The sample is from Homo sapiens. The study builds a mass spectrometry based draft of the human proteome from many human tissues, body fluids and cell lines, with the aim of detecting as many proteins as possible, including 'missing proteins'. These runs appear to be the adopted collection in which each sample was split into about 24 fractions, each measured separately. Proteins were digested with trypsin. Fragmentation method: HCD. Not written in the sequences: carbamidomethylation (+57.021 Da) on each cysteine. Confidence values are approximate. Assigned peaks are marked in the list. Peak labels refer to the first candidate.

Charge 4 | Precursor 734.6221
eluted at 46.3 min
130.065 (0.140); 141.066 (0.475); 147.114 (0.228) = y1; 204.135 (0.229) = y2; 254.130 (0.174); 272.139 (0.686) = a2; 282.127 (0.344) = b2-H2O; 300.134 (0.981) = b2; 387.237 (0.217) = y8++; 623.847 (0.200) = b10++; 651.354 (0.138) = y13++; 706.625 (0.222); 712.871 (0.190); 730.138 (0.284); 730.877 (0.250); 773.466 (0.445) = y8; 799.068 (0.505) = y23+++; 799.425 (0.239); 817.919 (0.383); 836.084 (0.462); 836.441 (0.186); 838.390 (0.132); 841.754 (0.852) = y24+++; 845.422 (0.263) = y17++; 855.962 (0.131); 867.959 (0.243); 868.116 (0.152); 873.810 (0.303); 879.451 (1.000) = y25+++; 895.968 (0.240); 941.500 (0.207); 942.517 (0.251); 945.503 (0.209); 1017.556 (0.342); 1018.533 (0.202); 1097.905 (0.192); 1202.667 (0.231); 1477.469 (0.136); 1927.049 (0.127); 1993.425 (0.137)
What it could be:
  (+42.01)-AWLQDAHRLLSGEDVGQDEGATRALGK [90%]
Mods: acetylation on the N-terminus
Mass error: +0.3 ppm
Explained intensity: 49%
Backbone bonds with an ion: 8 of 26
Protein: Spectrin beta chain, erythrocytic (SPTB, P11277)
Location: 757-783
Order taken from the database: A1-W2, D5-L10, S11-D14, V15-E19, G20-L25